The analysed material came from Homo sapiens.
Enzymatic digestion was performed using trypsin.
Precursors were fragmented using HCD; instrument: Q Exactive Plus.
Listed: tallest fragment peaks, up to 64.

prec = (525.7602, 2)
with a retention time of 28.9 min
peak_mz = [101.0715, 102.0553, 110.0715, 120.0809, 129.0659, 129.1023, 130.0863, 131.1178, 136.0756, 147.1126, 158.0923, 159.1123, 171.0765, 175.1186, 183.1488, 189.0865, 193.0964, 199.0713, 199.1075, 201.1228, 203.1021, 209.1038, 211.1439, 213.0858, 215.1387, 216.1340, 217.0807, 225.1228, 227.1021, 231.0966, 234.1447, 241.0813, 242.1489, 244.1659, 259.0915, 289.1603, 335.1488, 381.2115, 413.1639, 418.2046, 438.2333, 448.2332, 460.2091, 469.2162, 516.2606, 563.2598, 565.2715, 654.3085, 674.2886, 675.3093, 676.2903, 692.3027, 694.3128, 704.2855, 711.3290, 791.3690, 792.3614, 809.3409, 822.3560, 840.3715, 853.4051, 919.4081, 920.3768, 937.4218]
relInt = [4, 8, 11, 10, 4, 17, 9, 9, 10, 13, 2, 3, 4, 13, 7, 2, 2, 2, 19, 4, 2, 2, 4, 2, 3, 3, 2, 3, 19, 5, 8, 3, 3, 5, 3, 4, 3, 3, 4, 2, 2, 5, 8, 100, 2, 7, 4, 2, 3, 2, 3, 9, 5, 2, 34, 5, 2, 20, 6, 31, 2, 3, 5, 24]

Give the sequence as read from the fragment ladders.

The uncharged mass of the precursor at m/z 525.7602 (2+) is 1049.506 Da.

y ions read from the C-terminal end; the starting point is water plus a proton (19.018):
y1 147.1126: +128.0948 = K
y2 234.1447: +87.0321 = S
y3 381.2115: +147.0668 = F
y4 438.2333: +57.0218 = G
y6 654.3085: +216.0752 = perhaps D + T, or E + S (order unknown)
y7 711.3290: +57.0205 = G
y8 840.3715: +129.0425 = E
y9 937.4218: +97.0503 = P
What is left from the last y ion to MH+: 113.09 = L/I

These singly charged ions give only part of the sequence: LPEG<216.0752>GFSK. L stands for leucine or isoleucine, which have the same mass.

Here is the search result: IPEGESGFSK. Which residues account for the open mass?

ES weighs 216.075, for the gap of 216.0752.
Total: 1049.503 Da calculated, 1049.506 Da from the precursor.

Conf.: almost certain
Peak labels:
147.1126,y1
234.1447,y2
381.2115,y3
438.2333,y4
654.3085,y6
711.3290,y7
840.3715,y8
937.4218,y9
469.2162,y9^2
211.1439,b2
129.1023,y1-18
130.0863,y1-17
216.1340,y2-18
822.3560,y8-18
919.4081,y9-18
460.2091,y9-18^2
183.1488,a2
189.0865,ES-28 internal
199.0713,ES-18 internal
199.1075,PE-28 internal
217.0807,ES internal
227.1021,PE internal
413.1639,PEGE internal
102.0553,imm(E)
120.0809,imm(F)